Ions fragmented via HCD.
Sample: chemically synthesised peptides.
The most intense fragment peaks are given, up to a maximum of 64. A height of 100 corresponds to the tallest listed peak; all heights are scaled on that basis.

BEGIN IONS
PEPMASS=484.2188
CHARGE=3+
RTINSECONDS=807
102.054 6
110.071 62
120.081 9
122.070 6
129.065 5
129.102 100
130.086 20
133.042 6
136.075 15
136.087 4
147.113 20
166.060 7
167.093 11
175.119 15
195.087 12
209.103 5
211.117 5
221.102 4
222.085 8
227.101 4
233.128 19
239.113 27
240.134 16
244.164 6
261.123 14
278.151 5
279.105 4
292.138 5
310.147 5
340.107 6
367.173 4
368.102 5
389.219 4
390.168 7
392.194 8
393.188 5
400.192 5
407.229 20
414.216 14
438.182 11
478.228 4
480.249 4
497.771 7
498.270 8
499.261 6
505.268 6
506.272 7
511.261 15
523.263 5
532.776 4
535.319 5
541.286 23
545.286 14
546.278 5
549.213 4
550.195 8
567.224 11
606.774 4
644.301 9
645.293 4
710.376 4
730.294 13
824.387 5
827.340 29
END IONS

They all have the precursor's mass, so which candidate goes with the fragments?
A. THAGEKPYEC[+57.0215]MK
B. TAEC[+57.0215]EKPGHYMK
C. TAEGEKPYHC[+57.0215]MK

Best fit: A
Ion matches (b and y): 11 for A, 2 for B and 3 for C.

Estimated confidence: high
Peak labels:
129.102: y1-H2O
110.071: Imm-H
827.340: y6
239.113: b2
130.086: y1-NH3
147.113: y1
136.075: Imm-Y
261.123: y2-NH3
730.294: y5
567.224: y4
438.182: y3
550.195: y4-NH3
390.168: int. PYE
102.054: Imm-E
133.042: Imm-C(cam)
278.151: y2
211.117: a2
292.138: b3-H2O
310.147: b3
389.219: int. KPY
221.102: b2-H2O
367.173: b4
478.228: y7++
606.774: y10++
549.213: y4-H2O